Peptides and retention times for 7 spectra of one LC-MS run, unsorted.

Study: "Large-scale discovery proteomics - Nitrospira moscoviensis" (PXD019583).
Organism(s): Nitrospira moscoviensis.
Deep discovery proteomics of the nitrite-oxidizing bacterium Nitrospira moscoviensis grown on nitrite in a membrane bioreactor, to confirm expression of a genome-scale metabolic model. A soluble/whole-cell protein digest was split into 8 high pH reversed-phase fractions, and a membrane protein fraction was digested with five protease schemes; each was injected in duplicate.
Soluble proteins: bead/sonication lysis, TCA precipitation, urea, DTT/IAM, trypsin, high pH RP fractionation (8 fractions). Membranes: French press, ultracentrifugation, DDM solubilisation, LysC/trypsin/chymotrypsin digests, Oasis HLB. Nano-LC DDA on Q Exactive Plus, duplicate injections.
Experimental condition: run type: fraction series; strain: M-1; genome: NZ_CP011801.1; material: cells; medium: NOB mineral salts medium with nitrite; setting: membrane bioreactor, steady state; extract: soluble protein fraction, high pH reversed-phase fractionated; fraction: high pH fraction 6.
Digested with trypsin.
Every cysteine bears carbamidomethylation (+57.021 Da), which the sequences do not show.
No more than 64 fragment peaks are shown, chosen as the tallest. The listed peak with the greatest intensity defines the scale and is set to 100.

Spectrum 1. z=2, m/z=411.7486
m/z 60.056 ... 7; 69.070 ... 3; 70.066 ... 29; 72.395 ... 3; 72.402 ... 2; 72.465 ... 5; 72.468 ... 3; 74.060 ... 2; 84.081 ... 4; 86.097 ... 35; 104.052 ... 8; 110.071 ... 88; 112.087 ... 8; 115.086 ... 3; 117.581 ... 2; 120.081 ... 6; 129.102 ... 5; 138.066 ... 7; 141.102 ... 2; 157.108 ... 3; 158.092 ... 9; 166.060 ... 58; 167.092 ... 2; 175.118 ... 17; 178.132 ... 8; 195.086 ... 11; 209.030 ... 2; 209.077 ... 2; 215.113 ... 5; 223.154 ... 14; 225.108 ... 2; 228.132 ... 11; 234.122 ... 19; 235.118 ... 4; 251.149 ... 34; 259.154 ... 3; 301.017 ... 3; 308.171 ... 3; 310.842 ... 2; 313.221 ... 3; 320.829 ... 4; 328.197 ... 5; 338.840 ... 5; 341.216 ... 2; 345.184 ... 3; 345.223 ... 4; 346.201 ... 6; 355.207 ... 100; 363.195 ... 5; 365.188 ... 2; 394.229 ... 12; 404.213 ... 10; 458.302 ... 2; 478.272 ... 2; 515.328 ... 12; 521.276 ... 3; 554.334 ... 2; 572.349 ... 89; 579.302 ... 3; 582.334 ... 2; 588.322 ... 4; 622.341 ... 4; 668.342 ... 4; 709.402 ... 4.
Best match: IHGGLLGR 99%
What each peak is:
m/z 60.056 ... 7 "?"; 69.070 ... 3 "?"; 70.066 ... 29 "?"; 72.395 ... 3 "?"; 72.402 ... 2 "?"; 72.465 ... 5 "?"; 72.468 ... 3 "?"; 74.060 ... 2 "?"; 84.081 ... 4 "?"; 86.097 ... 35 "Imm-L/I"; 104.052 ... 8 "?"; 110.071 ... 88 "Imm-H"; 112.087 ... 8 "Imm-R-17"; 115.086 ... 3 "?"; 117.581 ... 2 "?"; 120.081 ... 6 "?"; 129.102 ... 5 "?"; 138.066 ... 7 "?"; 141.102 ... 2 "?"; 157.108 ... 3 "y1-18"; 158.092 ... 9 "y1-17"; 166.060 ... 58 "?"; 167.092 ... 2 "HG-28 internal"; 175.118 ... 17 "y1"; 178.132 ... 8 "?"; 195.086 ... 11 "HG internal"; 209.030 ... 2 "?"; 209.077 ... 2 "?"; 215.113 ... 5 "y2-17"; 223.154 ... 14 "a2"; 225.108 ... 2 "?"; 228.132 ... 11 "GGL internal"; 234.122 ... 19 "?"; 235.118 ... 4 "?"; 251.149 ... 34 "b2"; 259.154 ... 3 "?"; 301.017 ... 3 "?"; 308.171 ... 3 "b3"; 310.842 ... 2 "?"; 313.221 ... 3 "?"; 320.829 ... 4 "?"; 328.197 ... 5 "y3-17"; 338.840 ... 5 "?"; 341.216 ... 2 "GGLL internal"; 345.184 ... 3 "?"; 345.223 ... 4 "y3"; 346.201 ... 6 "?"; 355.207 ... 100 "y7^2"; 363.195 ... 5 "?"; 365.188 ... 2 "b4"; 394.229 ... 12 "?"; 404.213 ... 10 "?"; 458.302 ... 2 "y4"; 478.272 ... 2 "b5"; 515.328 ... 12 "y5"; 521.276 ... 3 "?"; 554.334 ... 2 "?"; 572.349 ... 89 "y6"; 579.302 ... 3 "?"; 582.334 ... 2 "?"; 588.322 ... 4 "?"; 622.341 ... 4 "?"; 668.342 ... 4 "?"; 709.402 ... 4 "y7".
Eluted at 17.5 min

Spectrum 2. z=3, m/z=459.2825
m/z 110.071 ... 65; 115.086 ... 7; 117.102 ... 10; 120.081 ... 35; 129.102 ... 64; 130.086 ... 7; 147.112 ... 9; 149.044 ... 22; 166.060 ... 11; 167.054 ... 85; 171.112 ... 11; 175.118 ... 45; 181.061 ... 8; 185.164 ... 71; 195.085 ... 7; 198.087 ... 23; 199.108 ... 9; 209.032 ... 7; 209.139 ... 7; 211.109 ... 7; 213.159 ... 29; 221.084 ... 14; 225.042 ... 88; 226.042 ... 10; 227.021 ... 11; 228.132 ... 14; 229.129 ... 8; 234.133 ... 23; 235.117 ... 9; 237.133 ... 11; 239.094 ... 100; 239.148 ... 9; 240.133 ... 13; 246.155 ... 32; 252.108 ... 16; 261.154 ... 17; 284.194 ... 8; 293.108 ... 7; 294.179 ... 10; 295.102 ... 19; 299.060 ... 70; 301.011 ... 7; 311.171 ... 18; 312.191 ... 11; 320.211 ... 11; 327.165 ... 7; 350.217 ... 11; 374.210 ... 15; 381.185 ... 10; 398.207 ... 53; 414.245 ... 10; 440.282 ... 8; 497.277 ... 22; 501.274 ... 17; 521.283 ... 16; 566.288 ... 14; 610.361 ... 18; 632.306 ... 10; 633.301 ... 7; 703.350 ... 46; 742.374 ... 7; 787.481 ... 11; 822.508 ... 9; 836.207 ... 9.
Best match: VQKPTLVLVHNK 99%
What each peak is:
m/z 110.071 ... 65 "Imm-H"; 115.086 ... 7 "?"; 117.102 ... 10 "?"; 120.081 ... 35 "?"; 129.102 ... 64 "y1-18"; 130.086 ... 7 "y1-17"; 147.112 ... 9 "y1"; 149.044 ... 22 "?"; 166.060 ... 11 "?"; 167.054 ... 85 "?"; 171.112 ... 11 "?"; 175.118 ... 45 "?"; 181.061 ... 8 "?"; 185.164 ... 71 "?"; 195.085 ... 7 "?"; 198.087 ... 23 "?"; 199.108 ... 9 "?"; 209.032 ... 7 "?"; 209.139 ... 7 "?"; 211.109 ... 7 "b2-17"; 213.159 ... 29 "?"; 221.084 ... 14 "?"; 225.042 ... 88 "?"; 226.042 ... 10 "?"; 227.021 ... 11 "?"; 228.132 ... 14 "b2"; 229.129 ... 8 "?"; 234.133 ... 23 "?"; 235.117 ... 9 "?"; 237.133 ... 11 "?"; 239.094 ... 100 "?"; 239.148 ... 9 "?"; 240.133 ... 13 "?"; 246.155 ... 32 "?"; 252.108 ... 16 "?"; 261.154 ... 17 "y2"; 284.194 ... 8 "?"; 293.108 ... 7 "?"; 294.179 ... 10 "?"; 295.102 ... 19 "?"; 299.060 ... 70 "?"; 301.011 ... 7 "?"; 311.171 ... 18 "?"; 312.191 ... 11 "?"; 320.211 ... 11 "?"; 327.165 ... 7 "?"; 350.217 ... 11 "?"; 374.210 ... 15 "?"; 381.185 ... 10 "y3-17"; 398.207 ... 53 "y3"; 414.245 ... 10 "?"; 440.282 ... 8 "b8^2"; 497.277 ... 22 "y4"; 501.274 ... 17 "?"; 521.283 ... 16 "?"; 566.288 ... 14 "?"; 610.361 ... 18 "y5"; 632.306 ... 10 "?"; 633.301 ... 7 "?"; 703.350 ... 46 "?"; 742.374 ... 7 "?"; 787.481 ... 11 "?"; 822.508 ... 9 "y7"; 836.207 ... 9 "?".
Eluted at 24.4 min

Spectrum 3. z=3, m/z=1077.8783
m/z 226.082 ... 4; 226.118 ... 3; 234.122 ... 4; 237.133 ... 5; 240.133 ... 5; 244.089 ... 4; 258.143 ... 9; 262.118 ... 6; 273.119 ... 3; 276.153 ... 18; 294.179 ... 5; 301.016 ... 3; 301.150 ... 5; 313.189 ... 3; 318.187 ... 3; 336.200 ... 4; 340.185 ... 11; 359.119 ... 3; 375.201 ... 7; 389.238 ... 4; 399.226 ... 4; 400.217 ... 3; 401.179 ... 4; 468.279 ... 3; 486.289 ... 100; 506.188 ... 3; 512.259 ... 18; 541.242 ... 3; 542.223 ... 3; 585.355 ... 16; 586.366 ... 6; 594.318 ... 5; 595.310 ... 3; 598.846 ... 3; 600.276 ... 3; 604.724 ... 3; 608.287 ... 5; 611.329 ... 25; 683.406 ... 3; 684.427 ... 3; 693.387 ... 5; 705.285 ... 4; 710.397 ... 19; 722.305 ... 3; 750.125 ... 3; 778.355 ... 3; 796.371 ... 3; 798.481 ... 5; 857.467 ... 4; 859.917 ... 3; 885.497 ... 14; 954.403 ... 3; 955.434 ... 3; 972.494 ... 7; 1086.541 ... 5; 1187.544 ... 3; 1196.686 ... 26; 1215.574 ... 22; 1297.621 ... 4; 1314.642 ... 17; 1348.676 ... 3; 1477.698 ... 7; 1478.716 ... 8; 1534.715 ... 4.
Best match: NFIHVVFDNEVYGTTGNQPTISNVVPLEK 99%
What each peak is:
m/z 226.082 ... 4 "NE-18 internal"; 226.118 ... 3 "QP internal"; 234.122 ... 4 "a2"; 237.133 ... 5 "HV internal"; 240.133 ... 5 "?"; 244.089 ... 4 "NE internal"; 258.143 ... 9 "y2-18"; 262.118 ... 6 "b2"; 273.119 ... 3 "TGN internal"; 276.153 ... 18 "y2"; 294.179 ... 5 "?"; 301.016 ... 3 "?"; 301.150 ... 5 "SNV internal"; 313.189 ... 3 "?"; 318.187 ... 3 "?"; 336.200 ... 4 "HVV internal"; 340.185 ... 11 "PLE internal"; 359.119 ... 3 "DNE internal"; 375.201 ... 7 "b3"; 389.238 ... 4 "y3"; 399.226 ... 4 "?"; 400.217 ... 3 "SNVV internal"; 401.179 ... 4 "TGNQ internal"; 468.279 ... 3 "y4-18"; 486.289 ... 100 "y4"; 506.188 ... 3 "FDNE internal"; 512.259 ... 18 "b4"; 541.242 ... 3 "?"; 542.223 ... 3 "?"; 585.355 ... 16 "y5"; 586.366 ... 6 "?"; 594.318 ... 5 "?"; 595.310 ... 3 "?"; 598.846 ... 3 "y11^2"; 600.276 ... 3 "?"; 604.724 ... 3 "?"; 608.287 ... 5 "b10^2"; 611.329 ... 25 "b5"; 683.406 ... 3 "?"; 684.427 ... 3 "y6"; 693.387 ... 5 "?"; 705.285 ... 4 "?"; 710.397 ... 19 "b6"; 722.305 ... 3 "?"; 750.125 ... 3 "?"; 778.355 ... 3 "?"; 796.371 ... 3 "?"; 798.481 ... 5 "y7"; 857.467 ... 4 "b7"; 859.917 ... 3 "b15-18^2"; 885.497 ... 14 "y8"; 954.403 ... 3 "?"; 955.434 ... 3 "?"; 972.494 ... 7 "b8"; 1086.541 ... 5 "b9"; 1187.544 ... 3 "?"; 1196.686 ... 26 "y11"; 1215.574 ... 22 "b10"; 1297.621 ... 4 "b11-17"; 1314.642 ... 17 "b11"; 1348.676 ... 3 "?"; 1477.698 ... 7 "b12"; 1478.716 ... 8 "?"; 1534.715 ... 4 "b13".
Eluted at 95.1 min

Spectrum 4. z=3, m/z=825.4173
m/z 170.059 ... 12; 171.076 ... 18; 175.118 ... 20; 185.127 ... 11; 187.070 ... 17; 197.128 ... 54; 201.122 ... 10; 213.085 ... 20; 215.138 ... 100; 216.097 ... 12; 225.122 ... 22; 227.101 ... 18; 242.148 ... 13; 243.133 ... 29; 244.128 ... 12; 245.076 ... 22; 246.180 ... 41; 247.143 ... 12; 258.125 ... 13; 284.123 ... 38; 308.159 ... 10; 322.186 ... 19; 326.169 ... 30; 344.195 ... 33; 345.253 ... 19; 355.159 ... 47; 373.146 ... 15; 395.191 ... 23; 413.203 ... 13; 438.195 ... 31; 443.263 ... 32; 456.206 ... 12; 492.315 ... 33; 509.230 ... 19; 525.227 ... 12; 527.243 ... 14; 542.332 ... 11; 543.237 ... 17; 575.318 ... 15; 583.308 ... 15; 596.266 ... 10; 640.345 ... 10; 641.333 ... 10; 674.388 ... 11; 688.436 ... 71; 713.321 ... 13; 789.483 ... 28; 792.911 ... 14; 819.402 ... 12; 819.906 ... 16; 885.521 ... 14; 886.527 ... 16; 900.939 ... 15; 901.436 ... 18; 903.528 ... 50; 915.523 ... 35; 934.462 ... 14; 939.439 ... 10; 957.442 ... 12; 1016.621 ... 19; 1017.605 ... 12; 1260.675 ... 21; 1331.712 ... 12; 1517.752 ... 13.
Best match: EITSPDAATAWADELNTPVFVVK 99%
What each peak is:
m/z 170.059 ... 12 "?"; 171.076 ... 18 "?"; 175.118 ... 20 "?"; 185.127 ... 11 "?"; 187.070 ... 17 "DA internal"; 197.128 ... 54 "PV internal"; 201.122 ... 10 "?"; 213.085 ... 20 "PD internal"; 215.138 ... 100 "a2"; 216.097 ... 12 "NT internal"; 225.122 ... 22 "b2-18"; 227.101 ... 18 "?"; 242.148 ... 13 "?"; 243.133 ... 29 "b2"; 244.128 ... 12 "AAT internal"; 245.076 ... 22 "DE internal"; 246.180 ... 41 "y2"; 247.143 ... 12 "VF internal"; 258.125 ... 13 "AW internal"; 284.123 ... 38 "PDA internal"; 308.159 ... 10 "?"; 322.186 ... 19 "?"; 326.169 ... 30 "b3-18"; 344.195 ... 33 "PVF internal"; 345.253 ... 19 "y3"; 355.159 ... 47 "PDAA internal"; 373.146 ... 15 "WAD internal"; 395.191 ... 23 "?"; 413.203 ... 13 "b4-18"; 438.195 ... 31 "?"; 443.263 ... 32 "y8-18^2"; 456.206 ... 12 "PDAAT internal"; 492.315 ... 33 "y4"; 509.230 ... 19 "?"; 525.227 ... 12 "?"; 527.243 ... 14 "PDAATA internal"; 542.332 ... 11 "PVFVV internal"; 543.237 ... 17 "?"; 575.318 ... 15 "?"; 583.308 ... 15 "?"; 596.266 ... 10 "?"; 640.345 ... 10 "?"; 641.333 ... 10 "?"; 674.388 ... 11 "?"; 688.436 ... 71 "y6"; 713.321 ... 13 "?"; 789.483 ... 28 "y7"; 792.911 ... 14 "?"; 819.402 ... 12 "?"; 819.906 ... 16 "?"; 885.521 ... 14 "y8-18"; 886.527 ... 16 "?"; 900.939 ... 15 "?"; 901.436 ... 18 "?"; 903.528 ... 50 "y8"; 915.523 ... 35 "?"; 934.462 ... 14 "?"; 939.439 ... 10 "b10-18"; 957.442 ... 12 "b10"; 1016.621 ... 19 "?"; 1017.605 ... 12 "?"; 1260.675 ... 21 "y11"; 1331.712 ... 12 "y12"; 1517.752 ... 13 "?".
Eluted at 101.1 min

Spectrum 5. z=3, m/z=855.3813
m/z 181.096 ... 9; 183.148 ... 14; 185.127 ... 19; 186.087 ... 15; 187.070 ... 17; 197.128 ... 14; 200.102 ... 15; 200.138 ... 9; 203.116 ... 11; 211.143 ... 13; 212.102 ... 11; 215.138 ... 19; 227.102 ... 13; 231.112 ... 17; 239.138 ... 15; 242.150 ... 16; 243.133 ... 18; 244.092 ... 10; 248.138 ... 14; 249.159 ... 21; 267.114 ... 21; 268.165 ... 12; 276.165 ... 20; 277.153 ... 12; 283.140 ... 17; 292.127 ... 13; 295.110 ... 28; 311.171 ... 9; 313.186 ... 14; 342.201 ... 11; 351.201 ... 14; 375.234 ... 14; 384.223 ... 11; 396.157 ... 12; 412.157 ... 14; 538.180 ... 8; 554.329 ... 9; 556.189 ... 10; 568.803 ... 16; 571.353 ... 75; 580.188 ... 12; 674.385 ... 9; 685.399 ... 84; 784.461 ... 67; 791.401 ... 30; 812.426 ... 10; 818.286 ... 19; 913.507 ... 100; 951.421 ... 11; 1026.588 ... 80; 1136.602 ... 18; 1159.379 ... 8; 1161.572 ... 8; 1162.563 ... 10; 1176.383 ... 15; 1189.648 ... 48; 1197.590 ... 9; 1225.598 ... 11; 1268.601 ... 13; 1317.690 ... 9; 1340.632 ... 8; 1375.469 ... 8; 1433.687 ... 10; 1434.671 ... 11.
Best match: M[Oxidation]FTCFDNEDAQYLEVNPVVTR 99%
What each peak is:
m/z 181.096 ... 9 "?"; 183.148 ... 14 "?"; 185.127 ... 19 "?"; 186.087 ... 15 "?"; 187.070 ... 17 "DA internal"; 197.128 ... 14 "PV internal"; 200.102 ... 15 "AQ internal"; 200.138 ... 9 "?"; 203.116 ... 11 "?"; 211.143 ... 13 "?"; 212.102 ... 11 "NP internal"; 215.138 ... 19 "LE-28 internal"; 227.102 ... 13 "?"; 231.112 ... 17 "b2-64"; 239.138 ... 15 "?"; 242.150 ... 16 "?"; 243.133 ... 18 "LE internal"; 244.092 ... 10 "NE internal"; 248.138 ... 14 "?"; 249.159 ... 21 "YL-28 internal"; 267.114 ... 21 "a2"; 268.165 ... 12 "?"; 276.165 ... 20 "y2"; 277.153 ... 12 "YL internal"; 283.140 ... 17 "?"; 292.127 ... 13 "QY internal"; 295.110 ... 28 "b2"; 311.171 ... 9 "VNP internal"; 313.186 ... 14 "?"; 342.201 ... 11 "LEV internal"; 351.201 ... 14 "?"; 375.234 ... 14 "y3"; 384.223 ... 11 "y7-17^2"; 396.157 ... 12 "b3"; 412.157 ... 14 "?"; 538.180 ... 8 "b4-18"; 554.329 ... 9 "y5-17"; 556.189 ... 10 "b4"; 568.803 ... 16 "?"; 571.353 ... 75 "y5"; 580.188 ... 12 "?"; 674.385 ... 9 "?"; 685.399 ... 84 "y6"; 784.461 ... 67 "y7"; 791.401 ... 30 "?"; 812.426 ... 10 "?"; 818.286 ... 19 "b6"; 913.507 ... 100 "y8"; 951.421 ... 11 "?"; 1026.588 ... 80 "y9"; 1136.602 ... 18 "?"; 1159.379 ... 8 "b9-17"; 1161.572 ... 8 "?"; 1162.563 ... 10 "?"; 1176.383 ... 15 "b9"; 1189.648 ... 48 "y10"; 1197.590 ... 9 "?"; 1225.598 ... 11 "?"; 1268.601 ... 13 "?"; 1317.690 ... 9 "y11"; 1340.632 ... 8 "?"; 1375.469 ... 8 "b11"; 1433.687 ... 10 "?"; 1434.671 ... 11 "?".
Eluted at 86.2 min

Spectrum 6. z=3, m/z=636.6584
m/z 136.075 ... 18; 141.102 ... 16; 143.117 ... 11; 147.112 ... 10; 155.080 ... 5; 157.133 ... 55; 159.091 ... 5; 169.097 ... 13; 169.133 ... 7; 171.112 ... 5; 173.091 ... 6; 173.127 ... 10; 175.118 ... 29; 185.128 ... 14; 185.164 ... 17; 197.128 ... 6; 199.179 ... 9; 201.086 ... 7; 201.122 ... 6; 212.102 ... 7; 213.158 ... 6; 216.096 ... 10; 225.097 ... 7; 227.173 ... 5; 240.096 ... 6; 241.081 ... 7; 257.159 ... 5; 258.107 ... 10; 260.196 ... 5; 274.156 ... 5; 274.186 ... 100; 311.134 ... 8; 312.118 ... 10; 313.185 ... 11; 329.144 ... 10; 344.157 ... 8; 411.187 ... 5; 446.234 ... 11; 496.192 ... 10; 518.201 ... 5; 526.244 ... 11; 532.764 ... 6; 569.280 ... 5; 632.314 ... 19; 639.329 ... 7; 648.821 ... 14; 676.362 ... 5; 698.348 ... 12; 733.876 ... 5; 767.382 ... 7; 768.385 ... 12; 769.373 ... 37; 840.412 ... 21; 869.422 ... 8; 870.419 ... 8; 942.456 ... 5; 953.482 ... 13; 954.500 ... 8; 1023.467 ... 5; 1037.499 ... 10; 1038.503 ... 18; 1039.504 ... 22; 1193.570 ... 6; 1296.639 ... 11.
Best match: AIQEAVSQQLAHWGDVR 99%
What each peak is:
m/z 136.075 ... 18 "?"; 141.102 ... 16 "?"; 143.117 ... 11 "AV-28 internal"; 147.112 ... 10 "?"; 155.080 ... 5 "?"; 157.133 ... 55 "a2"; 159.091 ... 5 "Imm-W"; 169.097 ... 13 "?"; 169.133 ... 7 "?"; 171.112 ... 5 "AV internal"; 173.091 ... 6 "EA-28 internal"; 173.127 ... 10 "?"; 175.118 ... 29 "y1"; 185.128 ... 14 "b2"; 185.164 ... 17 "?"; 197.128 ... 6 "?"; 199.179 ... 9 "?"; 201.086 ... 7 "EA internal"; 201.122 ... 6 "?"; 212.102 ... 7 "?"; 213.158 ... 6 "?"; 216.096 ... 10 "SQ internal"; 225.097 ... 7 "?"; 227.173 ... 5 "?"; 240.096 ... 6 "QE-18 internal"; 241.081 ... 7 "?"; 257.159 ... 5 "y2-17"; 258.107 ... 10 "QE internal"; 260.196 ... 5 "?"; 274.156 ... 5 "?"; 274.186 ... 100 "y2"; 311.134 ... 8 "QEA-18 internal"; 312.118 ... 10 "?"; 313.185 ... 11 "b3"; 329.144 ... 10 "QEA internal"; 344.157 ... 8 "SQQ internal"; 411.187 ... 5 "?"; 446.234 ... 11 "y4"; 496.192 ... 10 "HWGD internal"; 518.201 ... 5 "?"; 526.244 ... 11 "?"; 532.764 ... 6 "y9-17^2"; 569.280 ... 5 "?"; 632.314 ... 19 "y5"; 639.329 ... 7 "?"; 648.821 ... 14 "y11^2"; 676.362 ... 5 "?"; 698.348 ... 12 "?"; 733.876 ... 5 "y13^2"; 767.382 ... 7 "?"; 768.385 ... 12 "?"; 769.373 ... 37 "y6"; 840.412 ... 21 "y7"; 869.422 ... 8 "?"; 870.419 ... 8 "?"; 942.456 ... 5 "?"; 953.482 ... 13 "y8"; 954.500 ... 8 "?"; 1023.467 ... 5 "?"; 1037.499 ... 10 "?"; 1038.503 ... 18 "?"; 1039.504 ... 22 "?"; 1193.570 ... 6 "?"; 1296.639 ... 11 "y11".
Eluted at 72.4 min

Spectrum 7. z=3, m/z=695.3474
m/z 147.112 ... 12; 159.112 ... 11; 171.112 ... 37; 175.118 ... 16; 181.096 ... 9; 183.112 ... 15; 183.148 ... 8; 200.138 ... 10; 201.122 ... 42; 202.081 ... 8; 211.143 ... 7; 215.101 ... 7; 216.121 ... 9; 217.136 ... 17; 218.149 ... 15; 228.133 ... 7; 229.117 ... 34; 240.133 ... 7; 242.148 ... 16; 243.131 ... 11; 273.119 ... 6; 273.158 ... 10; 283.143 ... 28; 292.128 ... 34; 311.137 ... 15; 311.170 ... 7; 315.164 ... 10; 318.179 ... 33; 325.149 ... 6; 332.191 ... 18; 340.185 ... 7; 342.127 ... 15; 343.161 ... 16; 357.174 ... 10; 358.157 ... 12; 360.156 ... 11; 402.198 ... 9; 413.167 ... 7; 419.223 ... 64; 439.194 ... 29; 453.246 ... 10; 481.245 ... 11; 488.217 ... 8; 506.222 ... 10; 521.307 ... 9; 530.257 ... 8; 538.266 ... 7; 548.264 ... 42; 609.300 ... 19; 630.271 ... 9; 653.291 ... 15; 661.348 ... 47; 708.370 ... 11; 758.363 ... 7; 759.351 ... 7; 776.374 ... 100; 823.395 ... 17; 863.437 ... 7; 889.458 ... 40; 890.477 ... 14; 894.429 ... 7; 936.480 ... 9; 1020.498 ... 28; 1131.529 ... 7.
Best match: AVFYQVDLQMIDLESNAK 99%
What each peak is:
m/z 147.112 ... 12 "y1"; 159.112 ... 11 "?"; 171.112 ... 37 "b2"; 175.118 ... 16 "?"; 181.096 ... 9 "?"; 183.112 ... 15 "?"; 183.148 ... 8 "?"; 200.138 ... 10 "y2-18"; 201.122 ... 42 "y2-17"; 202.081 ... 8 "SN internal"; 211.143 ... 7 "?"; 215.101 ... 7 "VD internal"; 216.121 ... 9 "?"; 217.136 ... 17 "?"; 218.149 ... 15 "y2"; 228.133 ... 7 "QV internal"; 229.117 ... 34 "DL internal"; 240.133 ... 7 "?"; 242.148 ... 16 "LQ internal"; 243.131 ... 11 "LE internal"; 273.119 ... 6 "SNA internal"; 273.158 ... 10 "?"; 283.143 ... 28 "FY-28 internal"; 292.128 ... 34 "YQ internal"; 311.137 ... 15 "FY internal"; 311.170 ... 7 "?"; 315.164 ... 10 "y3-17"; 318.179 ... 33 "b3"; 325.149 ... 6 "?"; 332.191 ... 18 "y3"; 340.185 ... 7 "?"; 342.127 ... 15 "?"; 343.161 ... 16 "QVD internal"; 357.174 ... 10 "DLQ internal"; 358.157 ... 12 "DLE internal"; 360.156 ... 11 "MID internal"; 402.198 ... 9 "y4-17"; 413.167 ... 7 "?"; 419.223 ... 64 "y4"; 439.194 ... 29 "FYQ internal"; 453.246 ... 10 "a4"; 481.245 ... 11 "b4"; 488.217 ... 8 "DLQM internal"; 506.222 ... 10 "YQVD internal"; 521.307 ... 9 "?"; 530.257 ... 8 "y5-18"; 538.266 ... 7 "VFYQ internal"; 548.264 ... 42 "y5"; 609.300 ... 19 "b5"; 630.271 ... 9 "?"; 653.291 ... 15 "?"; 661.348 ... 47 "y6"; 708.370 ... 11 "b6"; 758.363 ... 7 "y7-18"; 759.351 ... 7 "y7-17"; 776.374 ... 100 "y7"; 823.395 ... 17 "b7"; 863.437 ... 7 "?"; 889.458 ... 40 "y8"; 890.477 ... 14 "?"; 894.429 ... 7 "?"; 936.480 ... 9 "b8"; 1020.498 ... 28 "y9"; 1131.529 ... 7 "y10-17".
Eluted at 97.0 min